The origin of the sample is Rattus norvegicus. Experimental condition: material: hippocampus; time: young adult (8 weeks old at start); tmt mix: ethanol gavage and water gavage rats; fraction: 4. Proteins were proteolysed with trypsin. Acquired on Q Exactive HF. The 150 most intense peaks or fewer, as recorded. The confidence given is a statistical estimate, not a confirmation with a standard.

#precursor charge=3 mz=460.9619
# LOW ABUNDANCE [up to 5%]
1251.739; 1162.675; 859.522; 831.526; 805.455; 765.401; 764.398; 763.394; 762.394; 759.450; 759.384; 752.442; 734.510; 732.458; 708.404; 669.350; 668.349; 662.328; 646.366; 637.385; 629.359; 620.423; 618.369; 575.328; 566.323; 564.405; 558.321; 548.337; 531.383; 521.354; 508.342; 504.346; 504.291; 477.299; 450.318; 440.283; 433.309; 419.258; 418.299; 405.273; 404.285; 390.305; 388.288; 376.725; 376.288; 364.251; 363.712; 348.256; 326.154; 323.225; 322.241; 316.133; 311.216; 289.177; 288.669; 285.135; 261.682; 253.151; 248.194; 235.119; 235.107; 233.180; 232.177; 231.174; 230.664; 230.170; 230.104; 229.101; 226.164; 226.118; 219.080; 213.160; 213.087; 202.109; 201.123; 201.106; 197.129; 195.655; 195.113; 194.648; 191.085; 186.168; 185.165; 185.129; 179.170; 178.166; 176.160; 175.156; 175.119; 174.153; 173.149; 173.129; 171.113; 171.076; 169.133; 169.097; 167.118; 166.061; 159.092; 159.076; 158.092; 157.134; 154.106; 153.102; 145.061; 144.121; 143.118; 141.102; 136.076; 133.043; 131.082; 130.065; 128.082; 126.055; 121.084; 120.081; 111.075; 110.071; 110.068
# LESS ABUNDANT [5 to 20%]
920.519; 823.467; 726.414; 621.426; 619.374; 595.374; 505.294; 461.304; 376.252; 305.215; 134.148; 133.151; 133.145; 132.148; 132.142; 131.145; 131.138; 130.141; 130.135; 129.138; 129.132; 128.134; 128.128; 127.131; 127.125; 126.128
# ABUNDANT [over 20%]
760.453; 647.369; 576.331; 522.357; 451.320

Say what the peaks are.
451.320 (y1 +K[+304.2071]), 226.164 (y1^2), 522.357 (y2 +A), 261.682 (y2^2), 621.426 (y3 +V), 311.216 (y3^2), 734.510 (y4 +L), 376.252 (b1 +[+304.2071]-A), 505.294 (b2 +E), 576.331 (b3 +A), 647.369 (b4 +A), 760.453 (b5 +L), 859.522 (b6 +V), 433.309 (y1-H2O), 504.346 (y2-H2O), 558.321 (b3-H2O), 629.359 (b4-H2O), 348.256 (a1), 477.299 (a2), 548.337 (a3), 619.374 (a4), 732.458 (a5), 831.526 (a6), 143.118 (int VA-CO), 157.134 (int AL-CO), 171.113 (int VA), 185.129 (int AL), 185.165 (int LV-CO), 213.160 (int LV), 305.215 (whole tag), 126.128 (reporter ion), 127.125 (reporter ion), 127.131 (reporter ion), 128.128 (reporter ion), 128.134 (reporter ion), 129.132 (reporter ion), 129.138 (reporter ion), 130.135 (reporter ion), 130.141 (reporter ion), 131.138 (reporter ion), 131.145 (reporter ion), 132.142 (reporter ion), 132.148 (reporter ion), 133.145 (reporter ion), 133.151 (reporter ion), 134.148 (reporter ion), 144.121 (int VA-CO M+1), 186.168 (int LV-CO M+1)

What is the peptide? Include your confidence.
- [+304.2071]-AEAALVAK[+304.2071] (99%)

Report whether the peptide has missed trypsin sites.
None.

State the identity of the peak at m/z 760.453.
m/z 760.453 is assigned as b5, that is, the first 5 residues (AEAAL), charge 1+.

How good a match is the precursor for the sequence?
The error is +0.4 ppm relative to the theoretical m/z of 460.9617.

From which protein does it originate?
Similar to CLIP-170-related protein (Predicted) (Clip3, A6J9W1), residues 249 to 256.